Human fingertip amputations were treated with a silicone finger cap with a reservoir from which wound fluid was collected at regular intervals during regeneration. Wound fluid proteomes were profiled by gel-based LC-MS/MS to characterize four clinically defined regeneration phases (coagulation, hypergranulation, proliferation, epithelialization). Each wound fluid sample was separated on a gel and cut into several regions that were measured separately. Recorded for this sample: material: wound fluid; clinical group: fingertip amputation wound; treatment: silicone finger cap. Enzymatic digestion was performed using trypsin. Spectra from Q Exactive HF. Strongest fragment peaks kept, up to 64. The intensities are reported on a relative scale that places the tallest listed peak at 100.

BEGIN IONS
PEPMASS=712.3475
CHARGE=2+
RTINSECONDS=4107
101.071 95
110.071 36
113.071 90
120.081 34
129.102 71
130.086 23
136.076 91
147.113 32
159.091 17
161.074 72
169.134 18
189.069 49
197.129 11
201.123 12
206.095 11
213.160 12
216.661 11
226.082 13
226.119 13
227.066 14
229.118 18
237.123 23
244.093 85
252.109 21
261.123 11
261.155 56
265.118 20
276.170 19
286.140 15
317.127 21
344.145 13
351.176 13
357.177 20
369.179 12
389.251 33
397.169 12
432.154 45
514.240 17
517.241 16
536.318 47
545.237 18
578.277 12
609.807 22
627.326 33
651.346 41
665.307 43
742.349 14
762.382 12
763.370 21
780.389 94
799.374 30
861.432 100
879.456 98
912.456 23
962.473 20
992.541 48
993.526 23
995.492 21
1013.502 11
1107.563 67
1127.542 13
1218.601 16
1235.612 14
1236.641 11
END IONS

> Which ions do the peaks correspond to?
147.113 = y1, 261.155 = y2, 389.251 = y3, 536.318 = y4, 651.346 = y5, 780.389 = y6, 879.456 = y7, 992.541 = y8, 1107.563 = y9, 189.069 = b2, 317.127 = b3, 432.154 = b4, 545.237 = b5, 129.102 = y1-18, 130.086 = y1-17, 762.382 = y6-18, 1218.601 = y10-17, 609.807 = y10-17(2+), 161.074 = a2, 517.241 = a5, 201.123 = DL-28 internal, 213.160 = LV internal, 229.118 = DL internal, 244.093 = QD internal, 276.170 = FK internal, 344.145 = VED internal, 357.177 = QDL internal, 101.071 = imm Q, 120.081 = imm F

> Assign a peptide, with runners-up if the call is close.
1) GMQDLVEDFKNK | high